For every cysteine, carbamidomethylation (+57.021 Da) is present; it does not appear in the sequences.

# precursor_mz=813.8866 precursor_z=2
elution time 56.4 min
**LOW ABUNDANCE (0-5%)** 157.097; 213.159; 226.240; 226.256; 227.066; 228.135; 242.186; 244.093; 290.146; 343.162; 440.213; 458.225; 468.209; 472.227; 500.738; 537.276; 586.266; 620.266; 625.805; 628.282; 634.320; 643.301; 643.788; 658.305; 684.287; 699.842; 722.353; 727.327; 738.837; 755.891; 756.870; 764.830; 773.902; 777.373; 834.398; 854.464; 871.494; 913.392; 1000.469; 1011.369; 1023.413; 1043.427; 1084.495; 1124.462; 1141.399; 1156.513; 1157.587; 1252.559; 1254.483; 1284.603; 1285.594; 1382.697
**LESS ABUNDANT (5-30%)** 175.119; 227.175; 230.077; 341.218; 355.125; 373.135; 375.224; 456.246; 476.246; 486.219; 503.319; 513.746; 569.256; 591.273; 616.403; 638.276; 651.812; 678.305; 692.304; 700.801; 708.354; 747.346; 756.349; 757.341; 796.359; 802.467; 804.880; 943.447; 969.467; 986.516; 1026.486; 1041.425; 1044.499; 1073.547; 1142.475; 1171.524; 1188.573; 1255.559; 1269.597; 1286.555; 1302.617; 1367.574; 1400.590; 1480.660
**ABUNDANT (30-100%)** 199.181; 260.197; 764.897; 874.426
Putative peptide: ILNDSDS[Phospho]GELKDIK - near certain
Modified residues: phosphorylation on S7 | Formula: C65H112N17O29P | Monoisotopic mass: 1625.7549 Da | Mass error: +2.3 ppm | Explained intensity: 53% | Bond coverage: 12 of 13 | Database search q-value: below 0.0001 | Measured neutral mass: 1625.759 Da | Order not shown by the fragments: G8-E9
Assignments:
mz,ion
199.181,a2
227.175,b2
228.135,int. LN
230.077,int. ND
242.186,y2-H2O
260.197,y2
341.218,b3
343.162,int. LND
375.224,y3
456.246,b4
503.319,y4
537.276,y10-H3PO4^2
586.266,y10^2
616.403,y5
651.812,y12-H3PO4^2
658.305,b6
684.287,b12^2
700.801,y12^2
708.354,y13-H3PO4^2
727.327,b7-H3PO4
757.341,y13^2
764.897,precursor-H3PO4^2
802.467,y7
804.880,precursor-H2O^2
871.494,y8-H3PO4
913.392,b9-H3PO4
969.467,y8
986.516,y9-H3PO4
1011.369,b9
1073.547,y10-H3PO4
1084.495,y9
1124.462,b10
1171.524,y10
1188.573,y11-H3PO4
1269.597,b12-H3PO4
1286.555,y11
1302.617,y12-H3PO4
1367.574,b12
1400.590,y12
1480.660,b13

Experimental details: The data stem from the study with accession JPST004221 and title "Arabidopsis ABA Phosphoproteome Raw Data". This one is from Arabidopsis thaliana. Experimental condition: strain: Col-0; genotype: wild type; material: root; treatment: abscisic acid (ABA); dose: 50 µM; time: 0 min; extract: phosphopeptide enrichment (HAMMOC). For digestion, trypsin was used. Instrument and fragmentation method: Q Exactive, HCD.